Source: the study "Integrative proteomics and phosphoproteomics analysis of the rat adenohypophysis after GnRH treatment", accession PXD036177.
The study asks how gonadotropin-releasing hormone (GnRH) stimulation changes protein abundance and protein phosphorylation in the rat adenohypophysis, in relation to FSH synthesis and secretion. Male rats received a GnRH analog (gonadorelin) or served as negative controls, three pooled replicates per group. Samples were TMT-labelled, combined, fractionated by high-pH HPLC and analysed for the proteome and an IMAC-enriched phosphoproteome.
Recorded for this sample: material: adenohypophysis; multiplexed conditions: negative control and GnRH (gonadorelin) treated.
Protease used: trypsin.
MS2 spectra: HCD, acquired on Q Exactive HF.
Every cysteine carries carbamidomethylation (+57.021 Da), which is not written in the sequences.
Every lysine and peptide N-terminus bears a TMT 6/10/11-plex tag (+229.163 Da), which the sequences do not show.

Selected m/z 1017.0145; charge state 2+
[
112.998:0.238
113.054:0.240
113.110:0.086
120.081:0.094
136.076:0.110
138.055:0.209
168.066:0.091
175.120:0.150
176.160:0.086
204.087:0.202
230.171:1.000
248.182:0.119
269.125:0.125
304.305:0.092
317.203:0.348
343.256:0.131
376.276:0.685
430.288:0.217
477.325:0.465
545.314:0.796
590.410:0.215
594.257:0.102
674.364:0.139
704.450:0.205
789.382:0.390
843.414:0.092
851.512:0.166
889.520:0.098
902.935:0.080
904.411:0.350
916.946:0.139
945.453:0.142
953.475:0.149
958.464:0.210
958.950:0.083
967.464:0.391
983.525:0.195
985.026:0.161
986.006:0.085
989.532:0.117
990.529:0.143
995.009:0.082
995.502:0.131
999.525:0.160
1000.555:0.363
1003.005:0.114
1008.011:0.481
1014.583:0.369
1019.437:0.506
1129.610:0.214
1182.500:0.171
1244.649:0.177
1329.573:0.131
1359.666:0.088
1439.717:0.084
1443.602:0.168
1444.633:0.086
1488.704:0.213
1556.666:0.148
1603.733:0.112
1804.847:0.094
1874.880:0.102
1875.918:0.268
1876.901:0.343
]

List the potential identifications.
SIDEDDDYFNLTK
How sure: confident

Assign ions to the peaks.
376.276	y1
477.325	y2
590.410	y3
704.450	y4
851.512	y5
1014.583	y6
1129.610	y7
1244.649	y8
1359.666	y9
1488.704	y10
1603.733	y11
317.203	b1
430.288	b2
545.314	b3
674.364	b4
789.382	b5
904.411	b6
1019.437	b7
1182.500	b8
1329.573	b9
1443.602	b10
1008.011	p-H2O²⁺
120.081	Imm-F
136.076	Imm-Y
230.171	intact tag

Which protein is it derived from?
Serine/threonine-protein phosphatase CPPED1 (Cpped1, Q66H71), residues 212 to 224.

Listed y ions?
y1, y2, y3, y4, y5, y6, y7, y8, y9, y10 and y11.

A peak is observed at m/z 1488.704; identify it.
For m/z 1488.704, the assignment is y10: the last 10 residues (EDDDYFNLTK), charge 1+.

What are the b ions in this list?
b1, b2, b3, b4, b5, b6, b7, b8, b9 and b10.